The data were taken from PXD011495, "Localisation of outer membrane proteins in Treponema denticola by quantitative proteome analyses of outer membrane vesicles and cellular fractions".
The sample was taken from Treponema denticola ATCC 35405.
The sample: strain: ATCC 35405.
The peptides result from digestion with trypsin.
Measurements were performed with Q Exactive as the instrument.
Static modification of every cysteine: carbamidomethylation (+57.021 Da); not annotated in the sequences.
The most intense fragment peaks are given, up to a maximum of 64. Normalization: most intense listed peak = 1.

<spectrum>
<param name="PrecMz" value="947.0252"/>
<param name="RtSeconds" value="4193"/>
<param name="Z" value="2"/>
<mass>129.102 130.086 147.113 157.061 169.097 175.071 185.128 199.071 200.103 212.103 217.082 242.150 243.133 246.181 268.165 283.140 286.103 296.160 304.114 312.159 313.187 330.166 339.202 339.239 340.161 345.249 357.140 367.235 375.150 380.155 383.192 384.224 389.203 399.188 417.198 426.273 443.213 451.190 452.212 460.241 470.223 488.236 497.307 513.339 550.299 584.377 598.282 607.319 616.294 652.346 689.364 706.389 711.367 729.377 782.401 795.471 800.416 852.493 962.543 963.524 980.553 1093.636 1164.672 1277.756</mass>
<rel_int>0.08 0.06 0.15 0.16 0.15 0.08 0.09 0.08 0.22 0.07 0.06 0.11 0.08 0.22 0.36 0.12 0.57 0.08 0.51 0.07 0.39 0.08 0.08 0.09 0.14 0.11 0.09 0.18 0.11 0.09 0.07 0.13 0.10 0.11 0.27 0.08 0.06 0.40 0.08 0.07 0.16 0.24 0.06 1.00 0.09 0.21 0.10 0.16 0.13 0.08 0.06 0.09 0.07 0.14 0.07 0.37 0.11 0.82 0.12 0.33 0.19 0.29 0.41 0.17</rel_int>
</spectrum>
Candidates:
  SSEIAQLAIQGPNAPAVVK - firm
Mods: none
Elemental formula: C83H141N23O27
Error: -0.5 ppm
Explained intensity: 85%
Backbone bonds with an ion: 15 of 18
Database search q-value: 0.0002
Source protein: aminomethyltransferase (gcvT, Q73M82)
Position in protein: 137-155
Protein's organism: Treponema denticola
Observed mass: 1892.036 Da
Interpreted peaks: 129.102 y1-H2O, 130.086 y1-NH3, 147.113 y1, 157.061 b2-H2O, 169.097 int. AP, 175.071 b2, 185.128 int. IA, 199.071 int. SE-H2O, 200.103 int. AQ, 212.103 int. PN, 217.082 int. SE, 242.150 int. QL, 243.133 int. EI, 246.181 y2, 268.165 int. PAV, 283.140 int. QGP, 286.103 b3-H2O, 304.114 b3, 313.187 int. IAQ, 330.166 int. SEI, 339.202 int. APAV, 340.161 int. GPNA, 345.249 y3, 367.235 int. PAVV, 384.224 int. AQLA, 389.203 a4, 399.188 b4-H2O, 417.198 b4, 426.273 int. IAQL, 460.241 a5, 470.223 b5-H2O, 488.236 b5, 513.339 y5, 550.299 int. PNAPAV, 584.377 y6, 598.282 b6-H2O, 616.294 b6, 711.367 b7-H2O, 729.377 b7, 782.401 b8-H2O, 795.471 y8, 800.416 b8, 852.493 y9, 963.524 y10-NH3, 980.553 y10, 1093.636 y11, 1164.672 y12, 1277.756 y13